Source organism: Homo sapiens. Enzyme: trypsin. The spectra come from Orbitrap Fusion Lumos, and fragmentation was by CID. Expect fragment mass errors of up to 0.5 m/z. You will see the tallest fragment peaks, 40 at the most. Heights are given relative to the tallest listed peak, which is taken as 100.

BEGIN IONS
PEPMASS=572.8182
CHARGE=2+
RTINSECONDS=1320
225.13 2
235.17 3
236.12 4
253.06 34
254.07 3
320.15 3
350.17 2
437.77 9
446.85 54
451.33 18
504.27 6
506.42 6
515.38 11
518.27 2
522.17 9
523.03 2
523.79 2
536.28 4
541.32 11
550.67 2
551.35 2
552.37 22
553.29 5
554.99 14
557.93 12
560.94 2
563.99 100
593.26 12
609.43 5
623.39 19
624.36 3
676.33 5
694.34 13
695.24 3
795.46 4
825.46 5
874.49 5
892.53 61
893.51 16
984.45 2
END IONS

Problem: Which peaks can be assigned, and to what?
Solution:
  563.99 parent-18^2
  892.53 y6
  446.85 y6^2
  253.06 b2
  552.37 y2
  623.39 y3
  451.33 y1
  893.51 y6 M+1
  694.34 b7 or y4
  593.26 b6
  515.38 y7^2
  437.77 y6-18^2
  522.17 b5
  504.27 b5-18
  874.49 y6-18
  553.29 y2 M+1
  795.46 y5
  624.36 y3 M+1
  235.17 b2-18
  225.13 a2
  523.03 b5 M+1
  350.17 b3

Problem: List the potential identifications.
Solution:
* DHPTAATK[TMTpro] - 0.99

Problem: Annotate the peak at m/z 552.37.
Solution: m/z 552.37 corresponds to y2, i.e. the last 2 residues (TK), charge 1+.